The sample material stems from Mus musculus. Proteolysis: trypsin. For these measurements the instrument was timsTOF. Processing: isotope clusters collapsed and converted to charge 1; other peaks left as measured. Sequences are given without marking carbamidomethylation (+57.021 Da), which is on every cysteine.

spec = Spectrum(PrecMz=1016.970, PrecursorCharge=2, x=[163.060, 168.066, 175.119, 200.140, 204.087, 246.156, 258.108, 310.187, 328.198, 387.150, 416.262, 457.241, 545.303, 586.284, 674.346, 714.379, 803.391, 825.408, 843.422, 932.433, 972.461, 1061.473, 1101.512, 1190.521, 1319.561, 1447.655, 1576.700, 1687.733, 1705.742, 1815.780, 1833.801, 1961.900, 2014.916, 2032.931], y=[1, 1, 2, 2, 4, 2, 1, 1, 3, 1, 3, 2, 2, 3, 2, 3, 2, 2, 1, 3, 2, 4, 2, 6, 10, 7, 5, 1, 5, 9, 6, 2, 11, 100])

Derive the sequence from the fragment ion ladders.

The neutral mass is 2031.925 Da for the 2+ precursor at m/z 1016.970.

y series read C-terminus first; origin at water plus a proton (19.018):
y1 175.119: +156.101 = R
y2 246.156: +71.037 = A
y4 416.262: +170.106 = a gap (could be A + V, or G + L/I, in either order)
y5 545.303: +129.041 = E
y6 674.346: +129.043 = E
y7 803.391: +129.045 = E
y8 932.433: +129.042 = E
y9 1061.473: +129.040 = E
y10 1190.521: +129.048 = E
y11 1319.561: +129.040 = E
y12 1447.655: +128.094 = K
y13 1576.700: +129.045 = E
y14 1705.742: +129.042 = E
y15 1833.801: +128.059 = Q
y16 1961.900: +128.099 = K
From the last y ion up to MH+: 71.03 = A

For the b series, read from the N-terminus and start from a proton (1.007):
b2 200.140: +199.133 = a gap (could be A + K, in either order)
b3 328.198: +128.058 = Q
b4 457.241: +129.043 = E
b5 586.284: +129.043 = E
b6 714.379: +128.095 = K
b7 843.422: +129.043 = E
b8 972.461: +129.039 = E
b9 1101.512: +129.051 = E

The steps fix AKQEEKEEEEEEE[gap 170.106]AR, where a mass stands for residues that they leave open.

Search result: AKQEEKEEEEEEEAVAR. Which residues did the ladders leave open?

The gap of 170.106 is AV, calculated 170.106.
Whole peptide: calculated 2031.923 Da, measured 2031.925.

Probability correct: 99%
Peak assignments: y1 = 175.119 | b2 = 200.140 | y2 = 246.156 | int(QE) = 258.108 | b3-H2O = 310.187 | b3 = 328.198 | int(QEE) = 387.150 | y4 = 416.262 | b4 = 457.241 | y5 = 545.303 | b5 = 586.284 | y6 = 674.346 | b6 = 714.379 | y7 = 803.391 | b7-H2O = 825.408 | b7 = 843.422 | y8 = 932.433 | b8 = 972.461 | y9 = 1061.473 | b9 = 1101.512 | y10 = 1190.521 | y11 = 1319.561 | y12 = 1447.655 | y13 = 1576.700 | y14-H2O = 1687.733 | y14 = 1705.742 | y15-H2O = 1815.780 | y15 = 1833.801 | y16 = 1961.900 | p = 2032.931